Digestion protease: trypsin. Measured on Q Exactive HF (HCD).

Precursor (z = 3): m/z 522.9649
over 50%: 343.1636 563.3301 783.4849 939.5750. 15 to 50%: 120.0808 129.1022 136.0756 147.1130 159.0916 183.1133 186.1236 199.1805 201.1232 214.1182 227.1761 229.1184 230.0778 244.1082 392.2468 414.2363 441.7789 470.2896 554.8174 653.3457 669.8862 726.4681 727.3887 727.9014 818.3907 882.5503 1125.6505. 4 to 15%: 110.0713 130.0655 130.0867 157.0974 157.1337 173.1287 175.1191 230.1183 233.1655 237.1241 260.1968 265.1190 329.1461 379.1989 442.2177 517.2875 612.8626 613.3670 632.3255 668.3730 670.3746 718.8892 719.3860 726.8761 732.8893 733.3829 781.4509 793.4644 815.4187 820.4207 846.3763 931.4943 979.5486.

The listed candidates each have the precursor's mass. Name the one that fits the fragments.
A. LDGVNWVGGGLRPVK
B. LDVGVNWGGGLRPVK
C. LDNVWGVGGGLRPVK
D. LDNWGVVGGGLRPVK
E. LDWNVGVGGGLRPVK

C - LDNVWGVGGGLRPVK. The b and y ion matches total 9 for A, 7 for B, 15 for C, 11 for D and 11 for E.

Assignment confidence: 99%
Fragment ions:
  147.1130 y1 +K
  726.4681 y7
  783.4849 y8 +G
  392.2468 y8 2+
  882.5503 y9 +V
  441.7789 y9 2+
  939.5750 y10 +G
  470.2896 y10 2+
  1125.6505 y11 +W
  563.3301 y11 2+
  612.8626 y12 2+ +V
  669.8862 y13 2+ +N
  727.3887 y14 2+ +D
  229.1184 b2 +LD
  343.1636 b3 +N
  129.1022 y1-H2O
  130.0867 y1-NH3
  554.8174 y11-NH3 2+
  718.8892 y14-NH3 2+
  201.1232 a2
  517.2875 prec-NH3 3+
  157.0974 internal GV
  186.1236 internal NV-CO
  214.1182 internal NV
  230.0778 internal DN
  244.1082 internal WG
  329.1461 internal DNV
  159.0916 imm. W
  613.3670 y12 2+ 13C
  719.3860 y14-NH3 2+ 13C